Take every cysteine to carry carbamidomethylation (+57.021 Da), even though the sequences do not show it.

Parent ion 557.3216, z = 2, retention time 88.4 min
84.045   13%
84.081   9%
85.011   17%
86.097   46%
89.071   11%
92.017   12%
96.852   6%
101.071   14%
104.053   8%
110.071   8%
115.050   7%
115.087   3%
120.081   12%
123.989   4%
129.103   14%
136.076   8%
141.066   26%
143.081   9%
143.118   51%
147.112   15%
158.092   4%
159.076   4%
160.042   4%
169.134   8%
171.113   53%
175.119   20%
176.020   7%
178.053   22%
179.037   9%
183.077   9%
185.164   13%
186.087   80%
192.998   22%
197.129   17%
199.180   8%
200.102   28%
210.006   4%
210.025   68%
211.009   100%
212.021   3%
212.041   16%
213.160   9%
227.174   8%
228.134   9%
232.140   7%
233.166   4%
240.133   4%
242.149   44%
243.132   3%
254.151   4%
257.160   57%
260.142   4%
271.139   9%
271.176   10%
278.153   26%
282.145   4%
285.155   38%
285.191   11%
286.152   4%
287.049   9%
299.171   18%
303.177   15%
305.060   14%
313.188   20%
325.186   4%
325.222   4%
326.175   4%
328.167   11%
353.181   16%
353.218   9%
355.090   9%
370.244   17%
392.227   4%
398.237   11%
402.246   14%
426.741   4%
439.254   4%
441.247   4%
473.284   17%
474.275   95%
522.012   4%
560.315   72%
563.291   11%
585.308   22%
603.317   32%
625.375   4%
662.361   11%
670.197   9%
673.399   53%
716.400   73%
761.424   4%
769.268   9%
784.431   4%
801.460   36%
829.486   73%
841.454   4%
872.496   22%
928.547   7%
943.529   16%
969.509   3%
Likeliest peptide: GLAAQLSAVAGR
Estimated confidence: confident, 99%
Other contenders: none
PTMs: none | Chemical formula: C47H84N16O15 | Precursor error: -1.4 ppm | Bonds covered: 10 of 11 | Protein: UDP-N-acetylmuramoyl-L-alanyl-D-glutamate--2,6-diaminopimelate ligase (murE, Q59650) | Position in protein: 81-92 | Organism: Pseudomonas aeruginosa | Order taken from the database: G1-L2
Ion assignments: y6 = 560.32, b2 = 171.11, y7 = 673.40, a2 = 143.12, immonium L/I = 86.10, b3 = 242.15, y8 = 801.46, y9 = 872.50, y1 = 175.12, b4 = 313.19, int AVAG = 299.17, y5 = 473.28, y10 = 943.53, y3 = 303.18, immonium Q = 101.07, y4 = 402.25, immonium Q-NH3 = 84.05, a4 = 285.19, int VAG = 228.13, int AAQ = 271.14, y2 = 232.14, y1-NH3 = 158.09, y8-NH3 = 784.43, y8-H2O++ = 392.23, b5 = 441.25, y3-NH3 = 286.15

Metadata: In terms of species, the sample is from Pseudomonas aeruginosa PAO1. Sample conditions: strain: PAO1; material: cell lysate; medium: iron-starvation medium. Enzyme used for proteolysis: trypsin. Acquisition instrument: Q Exactive.